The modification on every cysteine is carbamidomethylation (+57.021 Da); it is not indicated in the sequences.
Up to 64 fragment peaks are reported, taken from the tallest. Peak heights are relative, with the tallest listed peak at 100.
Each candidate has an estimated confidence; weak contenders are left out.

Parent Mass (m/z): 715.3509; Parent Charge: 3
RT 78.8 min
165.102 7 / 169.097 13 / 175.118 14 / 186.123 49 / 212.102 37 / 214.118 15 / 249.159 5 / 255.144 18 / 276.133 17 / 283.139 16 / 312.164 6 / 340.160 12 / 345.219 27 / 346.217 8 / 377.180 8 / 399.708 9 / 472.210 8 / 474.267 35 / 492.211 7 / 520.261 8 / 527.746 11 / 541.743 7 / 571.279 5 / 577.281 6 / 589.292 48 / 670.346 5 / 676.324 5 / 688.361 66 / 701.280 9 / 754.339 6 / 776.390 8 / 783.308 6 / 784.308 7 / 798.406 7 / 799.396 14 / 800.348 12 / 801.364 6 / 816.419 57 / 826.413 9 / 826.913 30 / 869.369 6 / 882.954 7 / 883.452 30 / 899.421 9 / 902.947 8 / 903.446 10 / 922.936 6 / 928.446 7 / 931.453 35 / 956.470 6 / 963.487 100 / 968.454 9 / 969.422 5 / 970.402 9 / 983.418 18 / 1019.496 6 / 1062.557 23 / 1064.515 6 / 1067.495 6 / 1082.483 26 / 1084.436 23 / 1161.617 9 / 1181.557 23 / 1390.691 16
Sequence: GGPAGGDGGKGGDVVFQVDEGLR
Certainty: secure, 99%
Modifications: none | Molecular formula: C90H142N28O33 | Error: +0.7 ppm | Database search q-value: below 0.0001 | Taxon: Bacillus atrophaeus | Stretches of unproven order: G1-P3, G6-K10, G11-D13, G21-L22
Peak labels:
- 963.487: y8
- 688.361: y6
- 816.419: y7
- 186.123: GK internal
- 589.292: y5
- 212.102: b3
- 931.453: y19 2+
- 474.267: y4
- 345.219: y3
- 1082.483: b14
- 1062.557: y9
- 1181.557: b15
- 255.144: a4
- 983.418: b13
- 276.133: FQ internal
- 1390.691: y13
- 283.139: b4
- 175.118: y1
- 799.396: y7-NH3
- 169.097: PA internal
- 340.160: b5
- 903.446: y18 2+ isotope
- 1161.617: y10
- 399.708: y7-H2O 2+
- 902.947: y18 2+
- 798.406: y7-H2O
- 541.743: b14 2+
- 492.211: b13 2+
- 312.164: a5
- 922.936: y19-NH3 2+
- 754.339: b10
- 670.346: y6-H2O
- 571.279: y5-H2O

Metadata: Biological source: Bacillus atrophaeus ATCC 9372. Conditions of this sample: strain: ATCC 9372; material: spores; extract: SDS-PAGE single band, trypsin digest. The enzyme used for digestion was trypsin. Acquisition was done on Q Exactive HF.